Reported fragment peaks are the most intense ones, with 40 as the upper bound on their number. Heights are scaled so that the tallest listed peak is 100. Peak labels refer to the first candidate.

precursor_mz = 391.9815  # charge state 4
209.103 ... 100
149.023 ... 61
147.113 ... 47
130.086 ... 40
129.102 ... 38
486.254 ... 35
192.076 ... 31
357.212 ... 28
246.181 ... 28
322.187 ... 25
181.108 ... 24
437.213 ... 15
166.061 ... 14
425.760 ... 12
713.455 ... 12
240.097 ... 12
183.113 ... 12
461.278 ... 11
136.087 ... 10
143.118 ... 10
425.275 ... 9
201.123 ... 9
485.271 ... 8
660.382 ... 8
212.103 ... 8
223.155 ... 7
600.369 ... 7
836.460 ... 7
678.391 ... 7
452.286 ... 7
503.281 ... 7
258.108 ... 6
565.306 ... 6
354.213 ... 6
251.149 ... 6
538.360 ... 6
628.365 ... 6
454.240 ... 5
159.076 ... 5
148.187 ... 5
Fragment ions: 129.10: y1-H2O; 130.09: y1-NH3; 147.11: y1; 159.08: int. TG; 181.11: a2; 209.10: b2; 223.16: int. HI-CO; 240.10: int. QE-H2O; 246.18: y2; 251.15: int. HI; 258.11: int. QE; 322.19: b3; 357.21: y3-H2O; 437.21: b4; 485.27: y4-H2O; 486.25: y4-NH3; 503.28: y4; 565.31: b5; 678.39: b6; 836.46: b8
ID: AHIDKLTGILQEVK
Probability: 99%
Chemical formula: C70H121N19O21
Explained intensity: 64%
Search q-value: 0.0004
From protein: Kinesin-like protein KIF1C (KIF1C, O43896)
Protein positions: 835-848
Species: Homo sapiens
Order not fixed by the main ion series: A1-H2, T7-G8, Q11-E12

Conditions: Digestion of the proteins employed trypsin. The experiment used Orbitrap Fusion as its mass spectrometer.